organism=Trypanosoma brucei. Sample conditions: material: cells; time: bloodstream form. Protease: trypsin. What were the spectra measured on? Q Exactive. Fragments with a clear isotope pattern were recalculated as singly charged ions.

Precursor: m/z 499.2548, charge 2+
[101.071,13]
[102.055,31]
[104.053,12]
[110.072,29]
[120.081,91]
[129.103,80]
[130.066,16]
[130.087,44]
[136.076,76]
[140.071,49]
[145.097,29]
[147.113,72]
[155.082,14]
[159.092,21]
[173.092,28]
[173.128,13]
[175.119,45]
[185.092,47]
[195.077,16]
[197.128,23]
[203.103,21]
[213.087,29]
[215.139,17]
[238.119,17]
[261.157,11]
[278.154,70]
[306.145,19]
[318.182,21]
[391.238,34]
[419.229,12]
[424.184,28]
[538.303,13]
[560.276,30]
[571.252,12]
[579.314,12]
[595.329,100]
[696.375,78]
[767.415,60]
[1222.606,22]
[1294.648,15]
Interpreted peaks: y5 at 595.329; imm. F at 120.081; y1-H2O at 129.103; y6 at 696.375; y1 at 147.113; y2 at 278.154; y7 at 767.415; y1-NH3 at 130.087; y3 at 391.238; a1 at 102.055; b2-H2O at 213.087; int TA-CO at 145.097; int TA at 173.092; int GFI at 318.182; a2 at 203.103; int TGF at 306.145; int TA-H2O at 155.082; y4 at 538.303; int TGFI at 419.229; imm. M at 104.053
Possible peptides:
1. ETATGFIMK - confident, 99%
PTMs: none
Theoretical neutral mass: 996.4950 Da
Precursor error: +0.0 ppm
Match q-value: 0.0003
Taxon: Trypanosoma brucei
Observed mass: 996.495 Da
Stretches of unproven order: E1-T2